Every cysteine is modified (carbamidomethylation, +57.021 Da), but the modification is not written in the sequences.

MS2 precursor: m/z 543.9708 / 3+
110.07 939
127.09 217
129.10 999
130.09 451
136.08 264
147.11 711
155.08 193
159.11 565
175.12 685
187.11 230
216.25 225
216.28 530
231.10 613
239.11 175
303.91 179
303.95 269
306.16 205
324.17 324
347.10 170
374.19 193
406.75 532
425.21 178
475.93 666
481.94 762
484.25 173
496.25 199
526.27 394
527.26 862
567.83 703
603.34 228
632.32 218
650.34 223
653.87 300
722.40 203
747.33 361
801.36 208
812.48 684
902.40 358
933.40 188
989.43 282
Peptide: SVHTAPGPAPKEPTIK
How sure: 90%
Elemental formula: C73H120N20O22
Monoisotopic mass: 1628.8886 Da
Mass error: +1.2 ppm
Backbone bonds with an ion: 7 of 15
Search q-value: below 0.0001
Species: Mus musculus
Observed mass: 1628.891 Da
Interpreted peaks: y1-H2O = 129.10, imm H = 110.07, y14 3+ = 481.94, y1 = 147.11, y11 2+ = 567.83, y7 = 812.48, a2 = 159.11, y7 2+ = 406.75, y1-NH3 = 130.09, b3 = 324.17, y13 2+ = 653.87, b2 = 187.11, y12 2+ = 603.34, b7-H2O = 632.32, int(PG-CO) = 127.09, b3-H2O = 306.16, y14 2+ = 722.40, b5 = 496.25, b8 2+ = 374.19, int(PG) = 155.08, b4 = 425.21, int(HT) = 239.11

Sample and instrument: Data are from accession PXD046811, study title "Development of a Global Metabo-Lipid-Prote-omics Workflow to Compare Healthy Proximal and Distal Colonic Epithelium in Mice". Species sampled: Mus musculus. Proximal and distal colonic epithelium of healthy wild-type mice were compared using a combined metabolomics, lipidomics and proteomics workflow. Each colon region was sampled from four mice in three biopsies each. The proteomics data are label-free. The sample: genotype: wild type; health: healthy. Digestion protease: trypsin. The peptide ions were fragmented by HCD; the mass spectrometer was Q Exactive HF-X.